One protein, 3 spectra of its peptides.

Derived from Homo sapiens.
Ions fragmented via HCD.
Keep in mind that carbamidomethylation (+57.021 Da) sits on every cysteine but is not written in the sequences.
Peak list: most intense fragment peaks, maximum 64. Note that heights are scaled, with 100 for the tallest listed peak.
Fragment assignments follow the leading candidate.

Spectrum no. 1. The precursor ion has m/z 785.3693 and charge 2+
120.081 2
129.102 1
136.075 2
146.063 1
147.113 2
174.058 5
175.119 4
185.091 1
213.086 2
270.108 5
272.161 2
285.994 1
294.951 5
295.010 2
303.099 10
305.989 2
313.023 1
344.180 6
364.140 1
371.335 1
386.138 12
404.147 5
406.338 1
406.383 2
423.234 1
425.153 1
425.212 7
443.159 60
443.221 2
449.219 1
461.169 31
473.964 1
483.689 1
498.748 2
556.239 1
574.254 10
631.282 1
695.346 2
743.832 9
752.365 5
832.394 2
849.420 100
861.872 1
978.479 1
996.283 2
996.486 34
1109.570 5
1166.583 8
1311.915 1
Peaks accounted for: 175.12 is y1 +R; 423.23 is y3 +TF; 695.35 is y6 +SNA; 752.37 is y7 +G; 849.42 is y8 +P; 425.21 is y8++; 996.49 is y9 +F; 498.75 is y9++; 1109.57 is y10 +L; 1166.58 is y11 +G; 174.06 is b1 +[+42.0106]-M; 303.10 is b2 +E; 404.15 is b3 +T; 461.17 is b4 +G; 574.25 is b5 +L; 832.39 is y8-NH3; 978.48 is y9-H2O; 386.14 is b3-H2O; 443.16 is b4-H2O; 556.24 is b5-H2O; 146.06 is a1; 272.16 is int. TGL; 120.08 is Imm-F
Proposed sequence: [+42.0106]-METGLFPGSNATFR
Posterior probability: 0.99
Also possible: none

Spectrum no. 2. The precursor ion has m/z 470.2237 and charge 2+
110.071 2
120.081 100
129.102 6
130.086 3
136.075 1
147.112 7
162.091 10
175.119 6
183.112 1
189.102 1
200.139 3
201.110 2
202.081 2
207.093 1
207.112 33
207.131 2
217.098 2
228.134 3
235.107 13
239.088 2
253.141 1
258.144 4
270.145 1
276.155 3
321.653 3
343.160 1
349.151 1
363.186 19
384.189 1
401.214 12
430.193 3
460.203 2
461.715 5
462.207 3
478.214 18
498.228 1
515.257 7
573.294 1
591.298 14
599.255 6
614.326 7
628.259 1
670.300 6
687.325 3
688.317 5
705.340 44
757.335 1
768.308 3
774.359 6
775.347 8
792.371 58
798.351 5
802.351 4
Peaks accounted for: 147.11 is y1 +K; 276.16 is y2 +E; 363.19 is y3 +S; 478.21 is y4 +D; 591.30 is y5 +L; 705.34 is y6 +N; 792.37 is y7 +S; 235.11 is b2 +FS; 349.15 is b3 +N; 129.10 is y1-H2O; 130.09 is y1-NH3; 258.14 is y2-H2O; 460.20 is y4-H2O; 687.33 is y6-H2O; 688.32 is y6-NH3; 774.36 is y7-H2O; 775.35 is y7-NH3; 217.10 is b2-H2O; 207.11 is a2; 461.72 is prec-NH3++; 200.14 is int. NL-CO; 202.08 is int. SN; 228.13 is int. NL; 343.16 is int. NLD; 430.19 is int. SNLD; 120.08 is Imm-F
Proposed sequence: FSNLDSEK
Posterior probability: 0.99
Also possible: none

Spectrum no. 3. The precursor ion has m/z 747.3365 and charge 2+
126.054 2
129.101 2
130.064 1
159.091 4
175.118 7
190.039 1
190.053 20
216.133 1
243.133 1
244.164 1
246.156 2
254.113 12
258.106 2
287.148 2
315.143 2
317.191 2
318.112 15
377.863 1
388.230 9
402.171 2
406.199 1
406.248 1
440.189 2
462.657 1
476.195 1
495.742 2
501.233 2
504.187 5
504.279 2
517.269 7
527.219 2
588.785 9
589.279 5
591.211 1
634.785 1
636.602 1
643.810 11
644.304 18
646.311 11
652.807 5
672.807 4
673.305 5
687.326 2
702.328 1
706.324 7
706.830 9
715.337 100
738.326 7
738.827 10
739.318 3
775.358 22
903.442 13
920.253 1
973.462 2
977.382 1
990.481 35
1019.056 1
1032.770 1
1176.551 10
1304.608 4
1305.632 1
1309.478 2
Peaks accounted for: 175.12 is y1 +R; 246.16 is y2 +A; 317.19 is y3 +A; 388.23 is y4 +A; 517.27 is y5 +E; 646.31 is y6 +E; 775.36 is y7 +E; 903.44 is y8 +K; 990.48 is y9 +S; 495.74 is y9++; 1176.55 is y10 +W; 588.79 is y10++; 1304.61 is y11 +Q; 652.81 is y11++; 190.05 is b1 +[+42.0106]-M[+15.9949]; 318.11 is b2 +Q; 504.19 is b3 +W; 591.21 is b4 +S; 977.38 is b7 +KEE; 315.14 is y6-NH3++; 973.46 is y9-NH3; 643.81 is y11-H2O++; 644.30 is y11-NH3++; 254.11 is b2-CH4SO; 440.19 is b3-CH4SO; 527.22 is b4-CH4SO; 476.20 is a3; 715.34 is prec-CH4SO++; 738.33 is prec-H2O++; 738.83 is prec-NH3++; 216.13 is int. SK; 402.17 is int. QWS; 159.09 is Imm-W
Proposed sequence: [+42.0106]-M[+15.9949]QWSKEEEAAAR
Posterior probability: 0.99
Also possible: none

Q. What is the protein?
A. tRNA N(3)-cytidine methyltransferase METTL8, mitochondrial (METTL8, Q9H825).

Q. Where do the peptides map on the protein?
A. MQWSKEEEAAAR (51-62), FSNLDSEK (173-180), METGLFPGSNATFR (186-199).

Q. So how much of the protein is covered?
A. 34 of 291 residues; coverage 12%.